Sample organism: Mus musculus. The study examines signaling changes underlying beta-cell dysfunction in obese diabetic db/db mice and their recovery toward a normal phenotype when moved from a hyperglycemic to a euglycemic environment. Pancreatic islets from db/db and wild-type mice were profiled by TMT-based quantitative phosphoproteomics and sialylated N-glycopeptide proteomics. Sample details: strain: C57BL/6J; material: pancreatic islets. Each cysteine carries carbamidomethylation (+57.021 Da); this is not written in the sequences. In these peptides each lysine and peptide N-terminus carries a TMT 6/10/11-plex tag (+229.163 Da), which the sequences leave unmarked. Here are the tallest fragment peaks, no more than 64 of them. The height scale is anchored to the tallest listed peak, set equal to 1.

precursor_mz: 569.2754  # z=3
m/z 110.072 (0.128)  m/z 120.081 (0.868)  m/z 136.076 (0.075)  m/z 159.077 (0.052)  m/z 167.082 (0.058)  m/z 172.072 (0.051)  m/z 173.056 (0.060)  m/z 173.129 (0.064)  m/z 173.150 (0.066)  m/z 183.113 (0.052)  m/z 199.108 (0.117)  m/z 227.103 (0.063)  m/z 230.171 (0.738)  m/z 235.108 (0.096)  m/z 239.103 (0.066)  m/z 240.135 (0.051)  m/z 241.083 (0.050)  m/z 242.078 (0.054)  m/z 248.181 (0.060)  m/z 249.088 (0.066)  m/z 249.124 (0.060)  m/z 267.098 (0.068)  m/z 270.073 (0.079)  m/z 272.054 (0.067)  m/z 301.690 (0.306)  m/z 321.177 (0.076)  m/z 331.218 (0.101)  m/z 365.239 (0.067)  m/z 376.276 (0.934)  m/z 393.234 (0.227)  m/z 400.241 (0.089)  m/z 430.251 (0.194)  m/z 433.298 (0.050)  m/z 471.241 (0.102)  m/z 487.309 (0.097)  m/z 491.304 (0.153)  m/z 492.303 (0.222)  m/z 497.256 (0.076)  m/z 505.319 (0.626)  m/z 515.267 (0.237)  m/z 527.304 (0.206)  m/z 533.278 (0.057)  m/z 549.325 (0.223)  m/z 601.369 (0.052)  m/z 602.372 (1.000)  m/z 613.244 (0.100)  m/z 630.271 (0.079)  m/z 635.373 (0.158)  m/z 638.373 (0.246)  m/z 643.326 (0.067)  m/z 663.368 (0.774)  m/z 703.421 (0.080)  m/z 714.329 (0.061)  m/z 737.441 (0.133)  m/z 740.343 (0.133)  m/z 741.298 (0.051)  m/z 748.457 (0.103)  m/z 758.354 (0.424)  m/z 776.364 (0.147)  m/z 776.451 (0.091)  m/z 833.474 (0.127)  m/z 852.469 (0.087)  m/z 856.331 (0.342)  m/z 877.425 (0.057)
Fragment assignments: 376.28 = y1 | 505.32 = y2 | 602.37 = y3 | 301.69 = y3^2 | 703.42 = y4 | 331.22 = b1 | 613.24 = b3 | 741.30 = b4 | 856.33 = b5 | 487.31 = y2-18 | 400.24 = b2-98 | 515.27 = b3-98 | 643.33 = b4-98 | 758.35 = b5-98 | 199.11 = int. TP | 227.10 = int. PE | 249.12 = int. FT | 120.08 = Imm-F | 230.17 = tag ion
Hits: {"TS[+79.9663]DQDFTPEK": "confident"}
PTMs: phosphorylation on S2
Calculated mass: 1704.8013 Da
Precursor mass error: +1.8 ppm
Explained intensity: 55%
Source protein: Hepatoma-derived growth factor-related protein 2 (Hdgfl2, Q3UMU9)
Stretches of unproven order: S2-D3